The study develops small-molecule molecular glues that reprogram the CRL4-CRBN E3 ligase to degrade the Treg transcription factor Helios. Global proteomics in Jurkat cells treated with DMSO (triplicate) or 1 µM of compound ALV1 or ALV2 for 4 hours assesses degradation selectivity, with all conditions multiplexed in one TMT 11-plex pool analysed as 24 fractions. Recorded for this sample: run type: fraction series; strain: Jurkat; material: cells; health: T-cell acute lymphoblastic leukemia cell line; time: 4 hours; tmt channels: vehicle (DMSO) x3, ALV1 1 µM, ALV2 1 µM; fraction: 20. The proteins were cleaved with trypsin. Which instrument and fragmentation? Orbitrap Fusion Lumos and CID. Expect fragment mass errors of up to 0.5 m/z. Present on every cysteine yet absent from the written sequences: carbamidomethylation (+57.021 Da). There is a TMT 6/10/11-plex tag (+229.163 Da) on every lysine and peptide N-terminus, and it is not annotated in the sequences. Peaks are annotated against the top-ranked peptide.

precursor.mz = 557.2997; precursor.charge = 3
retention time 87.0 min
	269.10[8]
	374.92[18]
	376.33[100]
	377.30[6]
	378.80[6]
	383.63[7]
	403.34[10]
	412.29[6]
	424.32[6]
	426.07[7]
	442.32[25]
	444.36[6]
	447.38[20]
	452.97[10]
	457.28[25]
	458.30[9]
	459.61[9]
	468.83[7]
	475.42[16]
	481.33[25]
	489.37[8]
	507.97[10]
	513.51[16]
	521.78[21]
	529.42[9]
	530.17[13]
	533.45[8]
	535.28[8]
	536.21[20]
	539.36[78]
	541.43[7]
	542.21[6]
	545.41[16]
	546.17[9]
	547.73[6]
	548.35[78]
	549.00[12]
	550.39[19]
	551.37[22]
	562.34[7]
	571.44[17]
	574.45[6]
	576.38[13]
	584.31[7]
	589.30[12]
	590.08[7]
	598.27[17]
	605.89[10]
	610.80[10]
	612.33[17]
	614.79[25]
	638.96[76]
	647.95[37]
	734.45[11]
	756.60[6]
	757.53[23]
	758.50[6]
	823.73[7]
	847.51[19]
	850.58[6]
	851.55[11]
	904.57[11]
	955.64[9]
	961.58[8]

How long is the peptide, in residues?
Length: 11 residues.

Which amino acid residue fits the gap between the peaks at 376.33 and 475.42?
Observed difference: 99.09. Matching residue: valine (V). Residue mass: 99.07.

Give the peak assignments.
376.33: y1, 377.30: y1 13C, 412.29: y6++, 424.32: b5++, 452.97: b6++, 468.83: y7++, 475.42: y2, 481.33: b7++, 545.41: y3-NH3, 549.00: y8++, 551.37: prec-H2O+++, 562.34: y3, 574.45: b3, 598.27: b9++, 638.96: b10-H2O++, 647.95: b10++, 734.45: b4, 847.51: b5, 904.57: b6, 961.58: b7

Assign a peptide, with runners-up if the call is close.
CALCIGGM(ox)SVK
Confidence: 99%
Other possibilities: none

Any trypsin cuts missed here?
None were missed.

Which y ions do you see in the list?
y1, y2, y3, y6, y7 and y8.

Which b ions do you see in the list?
b3, b4, b5, b6, b7, b9 and b10.

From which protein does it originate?
Probable ATP-dependent RNA helicase DDX41 (DDX41, Q9UJV9), residues 294 to 304.